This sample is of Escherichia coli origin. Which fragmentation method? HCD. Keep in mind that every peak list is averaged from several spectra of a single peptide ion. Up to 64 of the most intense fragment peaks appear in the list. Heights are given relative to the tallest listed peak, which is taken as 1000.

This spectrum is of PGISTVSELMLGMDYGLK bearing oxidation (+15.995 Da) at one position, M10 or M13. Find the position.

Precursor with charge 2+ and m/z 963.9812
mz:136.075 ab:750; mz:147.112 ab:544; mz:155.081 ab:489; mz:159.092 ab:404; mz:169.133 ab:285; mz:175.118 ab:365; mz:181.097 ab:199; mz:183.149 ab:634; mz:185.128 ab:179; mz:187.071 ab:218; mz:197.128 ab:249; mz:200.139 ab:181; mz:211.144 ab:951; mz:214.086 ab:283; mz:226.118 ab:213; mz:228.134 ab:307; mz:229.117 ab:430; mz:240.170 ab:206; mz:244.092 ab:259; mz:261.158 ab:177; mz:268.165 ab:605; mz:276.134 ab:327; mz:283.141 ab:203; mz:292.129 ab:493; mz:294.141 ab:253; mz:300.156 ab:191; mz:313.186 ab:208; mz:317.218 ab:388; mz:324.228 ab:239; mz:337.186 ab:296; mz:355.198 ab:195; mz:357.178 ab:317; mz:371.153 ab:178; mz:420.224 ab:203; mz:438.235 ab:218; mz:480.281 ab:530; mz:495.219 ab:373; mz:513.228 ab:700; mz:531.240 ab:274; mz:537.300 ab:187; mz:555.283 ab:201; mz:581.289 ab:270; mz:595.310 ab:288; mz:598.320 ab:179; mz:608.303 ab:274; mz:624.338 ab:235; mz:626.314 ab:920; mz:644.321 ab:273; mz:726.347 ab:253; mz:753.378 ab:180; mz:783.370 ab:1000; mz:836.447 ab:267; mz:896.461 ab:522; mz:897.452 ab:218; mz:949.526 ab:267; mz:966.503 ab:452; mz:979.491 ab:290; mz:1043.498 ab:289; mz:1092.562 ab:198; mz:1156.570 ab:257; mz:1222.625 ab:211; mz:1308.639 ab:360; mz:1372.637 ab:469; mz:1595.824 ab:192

Evidence: y6 at 726.347, y7 at 783.370 and y8 at 896.461. Fits M10. Does not fit M13. Modification site M10, peptide PGISTVSELM(ox)LGMDYGLK.

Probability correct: 0.99
Fragment matches:
136.075,imm. Y
147.112,y1
155.081,b2
240.170,a3
268.165,b3
317.218,y3
337.186,b4-18
355.198,b4
438.235,b5-18
480.281,y4
537.300,b6-18
595.310,y5
624.338,b7-18
726.347,y6
753.378,b8-18
783.370,y7
896.461,y8
897.452,y8 isotope
979.491,y9-64
1043.498,y9
1092.562,y10-64
1156.570,y10
1308.639,y12-64
1372.637,y12